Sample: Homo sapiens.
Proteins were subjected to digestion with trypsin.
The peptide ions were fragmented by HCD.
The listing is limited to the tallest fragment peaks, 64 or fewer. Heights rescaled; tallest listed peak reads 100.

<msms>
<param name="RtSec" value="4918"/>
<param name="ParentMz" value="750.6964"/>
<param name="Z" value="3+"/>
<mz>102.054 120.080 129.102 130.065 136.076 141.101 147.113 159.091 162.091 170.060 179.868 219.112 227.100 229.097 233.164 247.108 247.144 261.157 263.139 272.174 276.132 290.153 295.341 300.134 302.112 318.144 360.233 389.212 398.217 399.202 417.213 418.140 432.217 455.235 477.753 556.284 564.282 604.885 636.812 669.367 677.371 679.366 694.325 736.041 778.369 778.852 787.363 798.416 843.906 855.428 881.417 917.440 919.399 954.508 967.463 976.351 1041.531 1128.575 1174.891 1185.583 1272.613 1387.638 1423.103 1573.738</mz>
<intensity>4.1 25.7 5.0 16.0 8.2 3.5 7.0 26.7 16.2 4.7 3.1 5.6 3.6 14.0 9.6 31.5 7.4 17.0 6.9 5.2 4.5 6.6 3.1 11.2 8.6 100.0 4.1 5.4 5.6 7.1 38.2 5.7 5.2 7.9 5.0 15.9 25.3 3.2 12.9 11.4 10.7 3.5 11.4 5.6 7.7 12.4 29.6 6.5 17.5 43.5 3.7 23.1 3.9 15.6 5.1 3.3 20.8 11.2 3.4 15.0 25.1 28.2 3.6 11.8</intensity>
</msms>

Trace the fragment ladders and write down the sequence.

The precursor has m/z 750.6964 and charge 3+, which gives a neutral mass of 2249.067 Da.

y ladder as read from the C-terminus, with water plus a proton (19.018) as the base:
y1 147.113: +128.095 = K
y2 261.157: +114.044 = N
y3 398.217: +137.060 = H
y4 455.235: +57.018 = G
y5 556.284: +101.049 = T
y6 669.367: +113.083 = L/I
y7 798.416: +129.049 = E
y8 855.428: +57.012 = G
y9 954.508: +99.080 = V
y10 1041.531: +87.023 = S
y11 1128.575: +87.044 = S
y12 1185.583: +57.008 = G
y13 1272.613: +87.030 = S
y14 1387.638: +115.025 = D
Whole peptide (MH+) minus the last y ion: 862.44 = an unread stretch

b ladder from the N-terminus, baseline proton = 1.007:
b2 247.108: +246.101 = possibly M(+15.99) + V
b3 318.144: +71.036 = A
b4 417.213: +99.069 = V
b5 564.282: +147.069 = F
b6 677.371: +113.089 = L/I

From b 677.371, y 1387.638 and the neutral mass: 186.07 = W

Partial sequence: <gap 246.101>AVFLWDSGSSVGELTGHNK. I and L are not distinguished.

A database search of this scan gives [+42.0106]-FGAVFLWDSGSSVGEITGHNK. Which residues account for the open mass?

[+42.0106]-FG accounts for the 246.101 gap (calc. 246.100).
Total: 2249.075 Da calculated, 2249.067 Da from the precursor.

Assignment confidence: 0.99
Labelled peaks:
102.05 imm(E)
120.08 imm(F)
129.10 y(1)-H2O+
147.11 y(1)+
159.09 imm(W)
162.09 a(1)+
219.11 a(2)+
229.10 b(2)-H2O+
247.11 b(2)+
247.14 internal-VF
261.16 y(2)+
290.15 a(3)+
300.13 b(3)-H2O+
302.11 internal-WD
318.14 b(3)+
398.22 y(3)+
399.20 b(4)-H2O+
417.21 b(4)+
455.24 y(4)+
477.75 y(9)++
556.28 y(5)+
564.28 b(5)+
636.81 y(13)++
669.37 y(6)+
677.37 b(6)+
694.33 y(14)++
778.85 y(15)-NH3++
787.36 y(15)++
798.42 y(7)+
843.91 y(16)++
855.43 y(8)+
917.44 y(17)++
954.51 y(9)+
1041.53 y(10)+
1128.58 y(11)+
1185.58 y(12)+
1272.61 y(13)+
1387.64 y(14)+
1573.74 y(15)+